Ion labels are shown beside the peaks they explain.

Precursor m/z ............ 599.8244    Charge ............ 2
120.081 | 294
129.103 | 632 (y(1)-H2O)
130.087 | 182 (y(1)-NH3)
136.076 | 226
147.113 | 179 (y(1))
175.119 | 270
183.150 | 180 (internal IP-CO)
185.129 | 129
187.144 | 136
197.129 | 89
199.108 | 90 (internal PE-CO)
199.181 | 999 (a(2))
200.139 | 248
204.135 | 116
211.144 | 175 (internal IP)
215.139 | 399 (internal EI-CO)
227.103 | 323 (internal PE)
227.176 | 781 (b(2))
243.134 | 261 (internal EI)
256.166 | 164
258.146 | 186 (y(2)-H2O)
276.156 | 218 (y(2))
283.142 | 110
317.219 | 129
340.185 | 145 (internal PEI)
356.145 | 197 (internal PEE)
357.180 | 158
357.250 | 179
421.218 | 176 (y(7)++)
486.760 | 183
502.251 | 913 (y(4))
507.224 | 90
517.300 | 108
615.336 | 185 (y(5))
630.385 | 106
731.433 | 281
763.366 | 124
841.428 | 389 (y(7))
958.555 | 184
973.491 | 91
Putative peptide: LLMPEIPEEK, confident
PTMs: none
Chemical formula: C54H91N11O17S
Calculated mass: 1197.6315 Da
Precursor error: +2.3 ppm
Cleavages seen: 6 of 9
Precursor neutral mass: 1197.634 Da
Stretches of unproven order: P4-E5, P7-E8

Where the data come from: Conditions of this sample: organism: Clostridium kluyveri-dominated enrichment culture; material: cell pellet; medium: mineral medium. Digested with trypsin. Fragmentation by HCD; spectra measured on Q Exactive.